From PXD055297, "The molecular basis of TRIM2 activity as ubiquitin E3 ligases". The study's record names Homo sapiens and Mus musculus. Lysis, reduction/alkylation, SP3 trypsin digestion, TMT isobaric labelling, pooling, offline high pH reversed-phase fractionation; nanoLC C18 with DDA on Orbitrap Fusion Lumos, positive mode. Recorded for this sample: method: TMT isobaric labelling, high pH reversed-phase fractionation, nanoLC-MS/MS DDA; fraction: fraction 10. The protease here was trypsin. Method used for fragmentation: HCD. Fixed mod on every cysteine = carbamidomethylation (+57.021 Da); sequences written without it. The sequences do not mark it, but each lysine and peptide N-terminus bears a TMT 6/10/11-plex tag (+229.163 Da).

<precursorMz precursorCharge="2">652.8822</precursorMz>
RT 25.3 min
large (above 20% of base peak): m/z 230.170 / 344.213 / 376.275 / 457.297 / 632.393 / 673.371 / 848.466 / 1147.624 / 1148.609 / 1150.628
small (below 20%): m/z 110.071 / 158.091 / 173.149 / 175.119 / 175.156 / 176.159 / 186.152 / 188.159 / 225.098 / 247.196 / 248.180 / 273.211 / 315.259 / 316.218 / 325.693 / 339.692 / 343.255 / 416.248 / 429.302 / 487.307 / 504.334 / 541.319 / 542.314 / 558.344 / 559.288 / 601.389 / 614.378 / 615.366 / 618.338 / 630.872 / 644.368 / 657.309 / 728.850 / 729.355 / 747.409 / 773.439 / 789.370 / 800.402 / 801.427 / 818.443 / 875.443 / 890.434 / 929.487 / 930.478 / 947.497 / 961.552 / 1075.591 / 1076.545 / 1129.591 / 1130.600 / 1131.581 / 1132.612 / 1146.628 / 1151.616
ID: NITDQQK, 95%
PTMs: only the fixed ones; Molecular formula: C50[13C]8H99N13[15N]2O18; Error: -0.2 ppm; Matched intensity: 55%; Cleavages seen: 6 of 6; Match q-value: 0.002; Precursor neutral mass: 1303.750 Da; Order taken from the database: none
Annotation:
tag ion 230.170
a1 316.218
b1 344.213
y1 376.275
a2 429.302
b2 457.297
y2-NH3 487.307
y2 504.334
b3-NH3 541.319
b3 558.344
y3-H2O 614.378
y3-NH3 615.366
y3 632.393
parent-NH3++ 644.368
b4 673.371
a5 773.439
b5 801.427
y5 848.466
b6 929.487
y6 961.552